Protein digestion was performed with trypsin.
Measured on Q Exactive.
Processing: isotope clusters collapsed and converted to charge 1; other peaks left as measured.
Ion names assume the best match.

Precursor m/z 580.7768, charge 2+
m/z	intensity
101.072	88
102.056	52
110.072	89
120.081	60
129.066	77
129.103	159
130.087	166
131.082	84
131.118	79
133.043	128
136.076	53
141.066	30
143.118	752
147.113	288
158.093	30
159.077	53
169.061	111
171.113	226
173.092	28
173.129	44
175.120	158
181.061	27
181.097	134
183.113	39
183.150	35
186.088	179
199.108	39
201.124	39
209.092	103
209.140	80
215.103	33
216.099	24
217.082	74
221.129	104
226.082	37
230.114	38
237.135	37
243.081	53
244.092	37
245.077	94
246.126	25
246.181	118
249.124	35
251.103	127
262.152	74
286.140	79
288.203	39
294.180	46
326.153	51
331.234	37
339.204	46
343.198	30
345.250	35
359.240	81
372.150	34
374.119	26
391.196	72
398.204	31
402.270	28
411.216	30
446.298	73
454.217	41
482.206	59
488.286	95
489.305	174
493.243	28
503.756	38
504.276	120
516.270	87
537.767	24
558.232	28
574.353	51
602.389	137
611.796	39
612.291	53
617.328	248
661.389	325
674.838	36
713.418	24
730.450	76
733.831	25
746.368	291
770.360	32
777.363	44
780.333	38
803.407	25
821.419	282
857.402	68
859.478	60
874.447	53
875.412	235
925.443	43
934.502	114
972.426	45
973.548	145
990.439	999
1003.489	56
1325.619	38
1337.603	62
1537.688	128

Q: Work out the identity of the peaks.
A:
| m/z | ion |
|---|---|
| 175.120 | y1 |
| 288.203 | y2 |
| 359.240 | y3 |
| 488.286 | y4 |
| 617.328 | y5 |
| 746.368 | y6 |
| 875.412 | y7 |
| 990.439 | y8 |
| 171.113 | b2 |
| 286.140 | b3 |
| 158.093 | y1-NH3 |
| 857.402 | y7-H2O |
| 972.426 | y8-H2O |
| 143.118 | a2 |
| 374.119 | DEE internal |
| 102.056 | E immonium |

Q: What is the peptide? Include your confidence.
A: {"AVDEEEEALR": "confident"}

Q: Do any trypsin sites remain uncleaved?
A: No, none.

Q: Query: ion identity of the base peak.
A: m/z 990.439 represents y8, namely the last 8 residues (DEEEEALR), charge 1+.